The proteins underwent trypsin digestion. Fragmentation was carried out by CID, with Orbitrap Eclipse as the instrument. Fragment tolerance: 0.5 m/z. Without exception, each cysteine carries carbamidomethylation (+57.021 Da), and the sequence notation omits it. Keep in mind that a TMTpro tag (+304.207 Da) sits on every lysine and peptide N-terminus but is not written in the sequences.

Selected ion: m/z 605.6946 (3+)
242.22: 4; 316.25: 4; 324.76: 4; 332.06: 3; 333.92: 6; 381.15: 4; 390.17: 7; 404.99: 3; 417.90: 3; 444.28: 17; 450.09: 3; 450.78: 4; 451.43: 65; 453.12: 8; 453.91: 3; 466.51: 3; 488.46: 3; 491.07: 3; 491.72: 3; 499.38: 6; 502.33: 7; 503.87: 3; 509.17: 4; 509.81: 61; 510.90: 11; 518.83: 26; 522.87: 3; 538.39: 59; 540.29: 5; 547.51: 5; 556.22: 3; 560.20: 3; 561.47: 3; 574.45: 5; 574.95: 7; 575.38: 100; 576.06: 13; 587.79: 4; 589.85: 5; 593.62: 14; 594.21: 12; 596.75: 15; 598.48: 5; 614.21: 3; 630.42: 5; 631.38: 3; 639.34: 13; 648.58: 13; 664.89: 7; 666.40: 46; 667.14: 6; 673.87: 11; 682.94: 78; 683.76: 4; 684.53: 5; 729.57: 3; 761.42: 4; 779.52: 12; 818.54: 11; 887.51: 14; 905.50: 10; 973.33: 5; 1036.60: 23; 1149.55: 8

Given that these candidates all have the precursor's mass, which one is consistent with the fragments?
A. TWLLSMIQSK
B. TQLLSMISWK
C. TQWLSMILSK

Option: A; peptide: TWLLSMIQSK.

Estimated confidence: 99%
Matched peaks: y1 (451.43); y2 (538.39); y3 (666.40); y4 (779.52); y6(2+) (499.38); b4 (818.54); b5 (905.50); b6 (1036.60); b6(2+) (518.83); b7 (1149.55); b7(2+) (575.38); b8(2+) (639.34); b9(2+) (682.94); b5-H2O (887.51); b5-H2O(2+) (444.28); b6-H2O(2+) (509.81); b8-H2O(2+) (630.42); b9-H2O(2+) (673.87)